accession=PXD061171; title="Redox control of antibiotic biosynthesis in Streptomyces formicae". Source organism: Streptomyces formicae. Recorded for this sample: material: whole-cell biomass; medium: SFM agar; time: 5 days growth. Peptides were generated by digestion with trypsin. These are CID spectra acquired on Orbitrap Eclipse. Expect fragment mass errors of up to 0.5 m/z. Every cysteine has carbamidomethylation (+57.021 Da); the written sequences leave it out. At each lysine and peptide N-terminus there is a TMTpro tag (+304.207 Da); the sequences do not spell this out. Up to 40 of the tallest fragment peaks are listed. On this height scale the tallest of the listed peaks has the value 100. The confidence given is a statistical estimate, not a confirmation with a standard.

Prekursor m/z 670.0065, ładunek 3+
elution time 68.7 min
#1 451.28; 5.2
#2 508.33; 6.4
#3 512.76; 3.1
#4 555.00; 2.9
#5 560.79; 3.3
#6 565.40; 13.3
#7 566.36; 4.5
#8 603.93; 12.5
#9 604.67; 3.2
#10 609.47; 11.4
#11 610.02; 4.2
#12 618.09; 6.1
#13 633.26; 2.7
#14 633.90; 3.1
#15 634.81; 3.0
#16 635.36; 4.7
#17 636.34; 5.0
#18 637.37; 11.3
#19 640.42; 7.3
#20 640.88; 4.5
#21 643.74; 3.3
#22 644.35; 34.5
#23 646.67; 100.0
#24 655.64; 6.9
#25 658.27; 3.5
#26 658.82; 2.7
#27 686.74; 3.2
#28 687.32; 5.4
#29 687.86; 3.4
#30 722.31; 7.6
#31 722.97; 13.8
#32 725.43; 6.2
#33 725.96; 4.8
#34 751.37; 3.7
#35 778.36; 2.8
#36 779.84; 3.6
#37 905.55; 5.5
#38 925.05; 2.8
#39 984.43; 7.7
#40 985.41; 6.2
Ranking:
- DEGACFPSGFAGGK	probable, 90%
Formula: C76[13C]14H136N18[15N]4O27S | Precursor mass error: -2.0 ppm | Backbone bonds with an ion: 5 of 13 | Source protein: Pyrrolo-quinoline quinone repeat domain-containing protein (KY5_3346c, A0A291QA89) | Protein's organism: Streptomyces formicae | Neutral mass: 2006.998 Da | Residues whose order the peaks leave open: D1-F6, P7-F10
Ions assigned:
451.28 y1
508.33 y2
512.76 y8++
565.40 y3
566.36 y3 13C
636.34 y4
984.43 b6
985.41 b6 13C